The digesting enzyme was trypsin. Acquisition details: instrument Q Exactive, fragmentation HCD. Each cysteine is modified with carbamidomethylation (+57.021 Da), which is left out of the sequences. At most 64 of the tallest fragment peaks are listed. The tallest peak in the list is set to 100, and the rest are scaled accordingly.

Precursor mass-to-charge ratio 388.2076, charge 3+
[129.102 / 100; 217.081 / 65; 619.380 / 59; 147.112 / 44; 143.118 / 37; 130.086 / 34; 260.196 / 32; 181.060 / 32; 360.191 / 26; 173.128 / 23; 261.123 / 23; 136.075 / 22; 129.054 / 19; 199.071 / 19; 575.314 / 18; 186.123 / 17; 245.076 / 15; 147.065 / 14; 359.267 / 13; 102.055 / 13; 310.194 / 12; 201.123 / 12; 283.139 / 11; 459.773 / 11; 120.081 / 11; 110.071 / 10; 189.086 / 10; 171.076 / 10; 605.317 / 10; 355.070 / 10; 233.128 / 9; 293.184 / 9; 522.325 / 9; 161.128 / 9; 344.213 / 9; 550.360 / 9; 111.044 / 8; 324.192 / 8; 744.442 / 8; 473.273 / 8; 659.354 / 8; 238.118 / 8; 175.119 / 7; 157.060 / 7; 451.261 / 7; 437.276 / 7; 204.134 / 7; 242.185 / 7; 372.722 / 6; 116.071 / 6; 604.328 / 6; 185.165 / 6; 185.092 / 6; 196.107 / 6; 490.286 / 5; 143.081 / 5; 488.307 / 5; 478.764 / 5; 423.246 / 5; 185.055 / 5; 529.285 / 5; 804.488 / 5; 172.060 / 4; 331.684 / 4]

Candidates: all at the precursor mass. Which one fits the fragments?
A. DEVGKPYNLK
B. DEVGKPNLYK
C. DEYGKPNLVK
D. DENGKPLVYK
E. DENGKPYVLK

(E)
Count of matched b and y ions: 4 for A, 3 for B, 4 for C, 7 for D and 9 for E.

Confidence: 0.99
Matched peaks: imm E = 102.055; y1-H2O = 129.102; y1-NH3 = 130.086; imm Y = 136.075; y1 = 147.112; a2 = 217.081; y2-H2O = 242.185; b2 = 245.076; y2 = 260.196; y5++ = 310.194; y3 = 359.267; internal PYV = 360.191; y8-NH3++ = 451.261; y8++ = 459.773; internal PYVL = 473.273; y4 = 522.325; y5 = 619.380; y7 = 804.488